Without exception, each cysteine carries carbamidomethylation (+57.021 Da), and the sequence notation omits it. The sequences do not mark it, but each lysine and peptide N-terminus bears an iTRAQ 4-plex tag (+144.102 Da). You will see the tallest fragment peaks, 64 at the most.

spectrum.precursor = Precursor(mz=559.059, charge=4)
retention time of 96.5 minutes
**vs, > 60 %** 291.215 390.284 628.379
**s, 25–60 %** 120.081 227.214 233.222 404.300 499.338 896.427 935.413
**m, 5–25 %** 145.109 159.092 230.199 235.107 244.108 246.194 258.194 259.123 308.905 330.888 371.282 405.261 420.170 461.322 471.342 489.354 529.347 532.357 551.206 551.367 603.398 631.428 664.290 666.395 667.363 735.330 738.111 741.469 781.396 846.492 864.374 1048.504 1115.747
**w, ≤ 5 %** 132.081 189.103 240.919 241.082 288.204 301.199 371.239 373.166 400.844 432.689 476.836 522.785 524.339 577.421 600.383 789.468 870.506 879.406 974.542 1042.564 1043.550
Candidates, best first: {"IIQELEGNFAGAGWNVVK": "high, 99%"}
Monoisotopic mass: 2232.2146 Da | Explained intensity: 47% | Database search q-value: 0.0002 | Protein: Pyruvate dehydrogenase E1 component (aceE, A0A1D3IEW3) | Taxon: Neisseria gonorrhoeae | Precursor neutral mass: 2232.207 Da | Residues the ladder does not order: G7-A10, G11-A12
Assignments:
291.22	y1
390.28	y2
489.35	y3
603.40	y4
789.47	y5
846.49	y6
974.54	y8
258.19	b1
371.28	b2
499.34	b3
628.38	b4
741.47	b5
870.51	b6
230.20	a1
471.34	a3
600.38	a4
244.11	int. GW
120.08	immonium F
159.09	immonium W
145.11	cleaved tag

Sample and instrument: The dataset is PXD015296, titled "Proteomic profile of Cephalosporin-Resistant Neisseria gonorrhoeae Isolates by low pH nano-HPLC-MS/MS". Sample organism: Neisseria gonorrhoeae. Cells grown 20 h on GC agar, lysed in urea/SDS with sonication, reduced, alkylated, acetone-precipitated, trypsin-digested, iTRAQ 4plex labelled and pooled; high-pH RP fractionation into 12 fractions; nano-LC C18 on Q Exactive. Sample details: material: cells; medium: GC agar; time: 20 h growth; extract: whole-cell lysate, tryptic peptides; itraq channels: reference strain ATCC 49226 (114) and three cephalosporin-resistant clinical isolates (115, 116, 117). Proteolytic enzyme: trypsin. Measurements were performed with Q Exactive as the instrument.